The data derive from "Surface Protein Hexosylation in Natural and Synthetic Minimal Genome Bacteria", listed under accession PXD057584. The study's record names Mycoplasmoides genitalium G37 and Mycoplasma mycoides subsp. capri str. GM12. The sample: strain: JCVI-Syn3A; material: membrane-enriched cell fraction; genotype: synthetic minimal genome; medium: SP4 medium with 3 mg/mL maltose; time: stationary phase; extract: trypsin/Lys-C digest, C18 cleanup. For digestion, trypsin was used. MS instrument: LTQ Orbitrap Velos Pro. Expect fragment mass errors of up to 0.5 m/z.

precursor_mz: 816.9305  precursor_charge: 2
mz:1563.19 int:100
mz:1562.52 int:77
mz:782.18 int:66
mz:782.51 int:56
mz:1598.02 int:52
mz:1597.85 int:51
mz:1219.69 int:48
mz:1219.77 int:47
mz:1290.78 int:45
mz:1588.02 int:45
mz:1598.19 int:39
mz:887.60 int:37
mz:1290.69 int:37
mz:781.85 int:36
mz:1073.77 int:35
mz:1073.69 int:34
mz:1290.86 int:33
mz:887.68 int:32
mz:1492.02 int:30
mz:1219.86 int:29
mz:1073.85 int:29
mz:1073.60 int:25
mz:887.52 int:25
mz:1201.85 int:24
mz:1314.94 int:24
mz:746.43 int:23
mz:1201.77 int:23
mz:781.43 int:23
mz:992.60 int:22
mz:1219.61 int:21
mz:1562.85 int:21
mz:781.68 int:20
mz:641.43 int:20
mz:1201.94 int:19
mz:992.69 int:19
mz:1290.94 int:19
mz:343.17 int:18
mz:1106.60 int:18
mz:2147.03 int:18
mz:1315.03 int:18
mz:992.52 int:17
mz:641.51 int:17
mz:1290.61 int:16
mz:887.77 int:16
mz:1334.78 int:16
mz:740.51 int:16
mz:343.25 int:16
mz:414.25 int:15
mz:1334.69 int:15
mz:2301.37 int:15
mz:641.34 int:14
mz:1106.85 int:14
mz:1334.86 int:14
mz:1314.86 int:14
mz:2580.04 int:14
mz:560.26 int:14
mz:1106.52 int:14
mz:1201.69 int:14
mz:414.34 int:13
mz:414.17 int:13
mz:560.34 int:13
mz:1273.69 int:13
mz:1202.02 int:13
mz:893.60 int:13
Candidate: (+57.02)-C(+57.02)TLQWFVNLAPVK
Confidence: weak
Precursor neutral mass: 1631.846 Da
What each peak is: b9 1219.69; b10 1290.78; y8 887.60; y9 1073.77; y10 1201.85; y11 1314.94; b5 746.43; b7 992.60; y6 641.43; y3 343.17; b8 1106.60; y7 740.51; b4 560.26; b3-H2O or y4 414.17; b10-NH3 1273.69; b6 893.60